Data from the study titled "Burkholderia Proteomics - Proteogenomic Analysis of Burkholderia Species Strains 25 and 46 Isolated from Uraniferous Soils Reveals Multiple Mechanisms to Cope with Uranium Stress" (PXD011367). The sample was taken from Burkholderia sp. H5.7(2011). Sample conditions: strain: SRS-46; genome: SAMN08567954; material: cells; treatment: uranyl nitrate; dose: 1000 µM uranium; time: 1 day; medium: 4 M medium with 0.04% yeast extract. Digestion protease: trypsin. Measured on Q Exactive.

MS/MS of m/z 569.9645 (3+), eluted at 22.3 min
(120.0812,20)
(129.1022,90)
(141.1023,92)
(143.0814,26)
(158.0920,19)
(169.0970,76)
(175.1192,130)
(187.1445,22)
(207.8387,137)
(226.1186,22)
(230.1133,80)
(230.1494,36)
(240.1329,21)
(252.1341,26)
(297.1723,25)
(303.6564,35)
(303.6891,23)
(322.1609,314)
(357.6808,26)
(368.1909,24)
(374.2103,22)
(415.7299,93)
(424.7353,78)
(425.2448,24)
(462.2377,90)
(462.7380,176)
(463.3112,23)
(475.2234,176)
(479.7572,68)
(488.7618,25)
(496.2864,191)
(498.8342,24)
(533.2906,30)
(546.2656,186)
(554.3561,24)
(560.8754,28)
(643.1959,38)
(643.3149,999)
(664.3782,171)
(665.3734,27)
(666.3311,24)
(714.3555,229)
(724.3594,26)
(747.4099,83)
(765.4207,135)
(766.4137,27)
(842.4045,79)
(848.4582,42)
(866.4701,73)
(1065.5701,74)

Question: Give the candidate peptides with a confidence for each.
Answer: KPAGAAPATTQAPAGAGDR
Confidence: very strong

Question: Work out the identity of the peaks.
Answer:
643.3149	y7
322.1609	y7^2+
714.3555	y8
496.2864	b6
546.2656	y6
475.2234	y5
664.3782	b8
765.4207	b9
175.1192	y1
747.4099	b9-H2O
230.1133	int(TQ)
842.4045	y9
424.7353	b10-H2O^2+
169.0970	b4-NH3^2+
1065.5701	b12
866.4701	b10
848.4582	b10-H2O
533.2906	b12^2+
357.6808	y8^2+
143.0814	int(AA)
297.1723	b7^2+
488.7618	b11-H2O^2+
368.1909	int(QAPA)
425.2448	b5
226.1186	int(PAG)
374.2103	b9-H2O^2+
240.1329	b6-NH3^2+
158.0920	y1-NH3

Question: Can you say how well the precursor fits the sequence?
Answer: The calculated value is m/z 569.9639, and the resulting error is +1.0 ppm.